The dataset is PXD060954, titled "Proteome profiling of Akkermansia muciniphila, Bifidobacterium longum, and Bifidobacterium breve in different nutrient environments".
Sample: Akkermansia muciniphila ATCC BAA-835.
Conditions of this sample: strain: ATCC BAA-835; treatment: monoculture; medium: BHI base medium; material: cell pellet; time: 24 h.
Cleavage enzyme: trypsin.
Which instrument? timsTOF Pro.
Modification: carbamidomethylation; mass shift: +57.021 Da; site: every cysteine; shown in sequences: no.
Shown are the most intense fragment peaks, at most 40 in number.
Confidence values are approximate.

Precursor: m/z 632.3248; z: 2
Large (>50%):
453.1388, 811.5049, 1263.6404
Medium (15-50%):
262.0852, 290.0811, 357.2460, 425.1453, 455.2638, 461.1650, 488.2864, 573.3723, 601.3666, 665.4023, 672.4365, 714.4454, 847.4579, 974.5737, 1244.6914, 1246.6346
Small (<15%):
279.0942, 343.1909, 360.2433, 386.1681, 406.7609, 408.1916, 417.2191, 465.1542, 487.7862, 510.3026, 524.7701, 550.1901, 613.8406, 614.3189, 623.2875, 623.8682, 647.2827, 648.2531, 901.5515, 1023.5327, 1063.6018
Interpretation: CEYPLPFPIK
Posterior probability: 0.99
Mods: only the fixed ones; Elemental formula: C61H90N12O15S; Theoretical neutral mass: 1262.6369 Da; Explained intensity: 62%; Taxon: Akkermansia muciniphila; Observed mass: 1262.635 Da; Stretches of unproven order: C1-E2, P6-F7, P8-K10
Fragment annotation: 357.2460 y3 +PIK, 601.3666 y5 +PF, 714.4454 y6 +L, 811.5049 y7 +P, 974.5737 y8 +Y, 487.7862 y8²⁺, 290.0811 b2 +CE, 453.1388 b3 +Y, 550.1901 b4 +P, 262.0852 a2, 425.1453 a3, 1263.6404 parent, 455.2638 internal-PLPF, 665.4023 internal-PLPFPI